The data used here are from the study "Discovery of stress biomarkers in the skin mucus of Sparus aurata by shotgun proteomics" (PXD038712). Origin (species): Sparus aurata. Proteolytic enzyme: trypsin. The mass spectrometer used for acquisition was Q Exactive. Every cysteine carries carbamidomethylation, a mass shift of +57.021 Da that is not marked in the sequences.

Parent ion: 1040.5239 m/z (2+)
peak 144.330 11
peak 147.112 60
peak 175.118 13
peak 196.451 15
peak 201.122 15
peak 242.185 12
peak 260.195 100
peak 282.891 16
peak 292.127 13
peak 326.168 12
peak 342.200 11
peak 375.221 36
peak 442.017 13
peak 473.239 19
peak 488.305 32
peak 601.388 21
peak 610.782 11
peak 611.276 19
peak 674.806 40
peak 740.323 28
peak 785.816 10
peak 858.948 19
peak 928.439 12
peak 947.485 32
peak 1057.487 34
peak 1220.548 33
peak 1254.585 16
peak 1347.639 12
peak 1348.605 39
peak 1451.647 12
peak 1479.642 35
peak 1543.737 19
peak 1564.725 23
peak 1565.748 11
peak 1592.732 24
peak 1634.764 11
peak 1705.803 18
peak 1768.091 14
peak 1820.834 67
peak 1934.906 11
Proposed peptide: ADLERQSQEYQMLLDIK, probability 99%
PTMs: none
Molecular formula: C89H146N24O31S
Precursor error: +1.2 ppm
Cleavages seen: 10 of 16
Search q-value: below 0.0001
Order not shown by the fragments: A1-D2, L3-Q8
Peak identities:
peak 144.330 11 <?>
peak 147.112 60 <y1>
peak 175.118 13 <?>
peak 196.451 15 <?>
peak 201.122 15 <?>
peak 242.185 12 <y2-H2O>
peak 260.195 100 <y2>
peak 282.891 16 <?>
peak 292.127 13 <internal YQ>
peak 326.168 12 <?>
peak 342.200 11 <internal LLD>
peak 375.221 36 <y3>
peak 442.017 13 <?>
peak 473.239 19 <internal MLLD>
peak 488.305 32 <y4>
peak 601.388 21 <y5>
peak 610.782 11 <b10 2+>
peak 611.276 19 <?>
peak 674.806 40 <b11 2+>
peak 740.323 28 <b12 2+>
peak 785.816 10 <?>
peak 858.948 19 <?>
peak 928.439 12 <b8>
peak 947.485 32 <y15 2+>
peak 1057.487 34 <b9>
peak 1220.548 33 <b10>
peak 1254.585 16 <?>
peak 1347.639 12 <?>
peak 1348.605 39 <b11>
peak 1451.647 12 <a12>
peak 1479.642 35 <b12>
peak 1543.737 19 <?>
peak 1564.725 23 <a13>
peak 1565.748 11 <?>
peak 1592.732 24 <b13>
peak 1634.764 11 <?>
peak 1705.803 18 <b14>
peak 1768.091 14 <?>
peak 1820.834 67 <b15>
peak 1934.906 11 <?>